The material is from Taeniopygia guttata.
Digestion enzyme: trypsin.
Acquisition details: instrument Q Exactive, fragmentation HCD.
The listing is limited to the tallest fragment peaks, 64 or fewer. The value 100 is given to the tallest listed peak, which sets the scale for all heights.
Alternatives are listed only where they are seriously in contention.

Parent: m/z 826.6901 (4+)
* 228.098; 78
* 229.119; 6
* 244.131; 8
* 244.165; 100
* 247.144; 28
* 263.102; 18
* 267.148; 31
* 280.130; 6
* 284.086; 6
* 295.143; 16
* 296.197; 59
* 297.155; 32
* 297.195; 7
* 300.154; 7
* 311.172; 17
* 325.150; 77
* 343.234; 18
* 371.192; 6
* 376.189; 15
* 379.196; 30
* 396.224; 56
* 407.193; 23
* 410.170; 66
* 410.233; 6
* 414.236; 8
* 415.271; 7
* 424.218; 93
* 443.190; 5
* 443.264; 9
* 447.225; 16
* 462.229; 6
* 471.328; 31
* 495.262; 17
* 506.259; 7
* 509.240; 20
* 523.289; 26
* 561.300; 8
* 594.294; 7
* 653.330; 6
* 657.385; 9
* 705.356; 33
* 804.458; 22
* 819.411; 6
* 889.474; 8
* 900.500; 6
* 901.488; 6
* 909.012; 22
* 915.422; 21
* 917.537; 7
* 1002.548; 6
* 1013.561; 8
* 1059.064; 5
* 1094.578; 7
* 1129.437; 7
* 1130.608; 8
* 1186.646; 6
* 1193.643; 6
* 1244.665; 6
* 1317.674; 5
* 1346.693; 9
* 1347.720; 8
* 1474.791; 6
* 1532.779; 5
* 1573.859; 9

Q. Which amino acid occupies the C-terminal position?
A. Lysine, K.

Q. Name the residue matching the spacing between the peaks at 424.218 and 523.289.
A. The interval measures 99.071 and matches valine (V), residue mass 99.068.

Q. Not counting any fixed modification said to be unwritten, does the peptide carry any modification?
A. Yep: acetylation on the N-terminus.

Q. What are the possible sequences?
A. [Acetyl]-ANPVVFFDIAANGEPLGRVTFELFADKVPK (prob. 0.99)

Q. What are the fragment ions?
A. {"228.098": "b2", "229.119": "DI internal", "244.165": "y2", "247.144": "VF internal", "263.102": "FD internal", "267.148": "FF-CO internal", "295.143": "FF internal", "296.197": "PVV internal", "297.155": "a3", "300.154": "DIA internal", "311.172": "NPV internal", "325.150": "b3", "343.234": "y3", "371.192": "DIAA internal", "396.224": "a4", "407.193": "b4-NH3", "410.170": "FFD internal", "414.236": "ADKV internal", "424.218": "b4", "443.264": "PVVF internal", "447.225": "FDIA internal", "462.229": "FADK internal", "471.328": "y4", "506.259": "b5-NH3", "509.240": "VFFD internal", "523.289": "b5", "653.330": "b6-NH3", "657.385": "y6", "705.356": "PVVFFD internal", "804.458": "y7", "900.500": "y16-NH3++", "909.012": "y16++", "915.422": "b8-NH3", "917.537": "y8", "1059.064": "y19++", "1094.578": "y20++", "1186.646": "y22++", "1193.643": "y10", "1317.674": "y24++"}

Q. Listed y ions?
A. y2, y3, y4, y6, y7, y8, y10, y16, y19, y20, y22 and y24.

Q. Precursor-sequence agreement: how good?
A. Calculated m/z: 826.6908; error: -0.8 ppm.

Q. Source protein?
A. Peptidyl-prolyl cis-trans isomerase (PPIA, B5G3G8), residues 20 to 49 (not unique: other genes encoding it, 3).